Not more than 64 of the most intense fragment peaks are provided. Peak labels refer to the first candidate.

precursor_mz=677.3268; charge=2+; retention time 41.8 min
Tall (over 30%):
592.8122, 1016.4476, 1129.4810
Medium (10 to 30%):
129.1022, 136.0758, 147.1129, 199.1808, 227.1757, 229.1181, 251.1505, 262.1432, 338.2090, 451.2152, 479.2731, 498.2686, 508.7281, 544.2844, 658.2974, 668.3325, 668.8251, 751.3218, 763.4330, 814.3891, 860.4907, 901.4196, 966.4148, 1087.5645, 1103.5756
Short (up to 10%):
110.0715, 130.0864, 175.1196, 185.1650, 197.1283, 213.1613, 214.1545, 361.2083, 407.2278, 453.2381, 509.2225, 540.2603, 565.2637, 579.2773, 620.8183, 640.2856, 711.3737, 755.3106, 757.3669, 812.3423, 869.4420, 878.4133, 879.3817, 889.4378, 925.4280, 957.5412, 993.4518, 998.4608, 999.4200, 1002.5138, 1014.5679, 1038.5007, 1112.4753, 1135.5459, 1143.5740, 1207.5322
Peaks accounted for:
147.1129 y1 +K
262.1432 y2 +D
361.2083 y3 +V
498.2686 y4 +H
658.2974 y5 +C(cam)
757.3669 y6 +V
814.3891 y7 +G
901.4196 y8 +S
451.2152 y8++
1016.4476 y9 +D
508.7281 y9++
565.2637 y10++ +L
338.2090 b3 +(pyro)-QLL
453.2381 b4 +D
540.2603 b5 +S
993.4518 b9
1207.5322 b11 +VD
129.1022 y1-H2O
130.0864 y1-NH3
640.2856 y5-H2O
999.4200 y9-NH3
579.2773 b6-H2O
197.1283 a2
110.0715 H immonium
Matches:
- (pyro)-QLLDSGVC(cam)HVDK (high)
Calculated mass: 1352.6395 Da | Mass error: -0.3 ppm | Backbone bonds with an ion: 10 of 11 | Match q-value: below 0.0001 | Protein: KN motif and ankyrin repeat domain-containing protein 2 (Kank2, Q8BX02) | Location: 677-688 | Protein's organism: Mus musculus

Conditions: This one is from Mus musculus. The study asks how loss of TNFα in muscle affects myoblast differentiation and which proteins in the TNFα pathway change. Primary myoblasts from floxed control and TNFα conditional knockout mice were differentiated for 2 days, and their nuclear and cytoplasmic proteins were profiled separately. Conditions of this sample: material: primary myoblasts; genotype: floxed control (Tnf flox); time: 2 days differentiation; extract: cytoplasmic protein fraction. The peptides result from digestion with trypsin. The measurements used Orbitrap Exploris 480 as the mass spectrometer and HCD for fragmentation.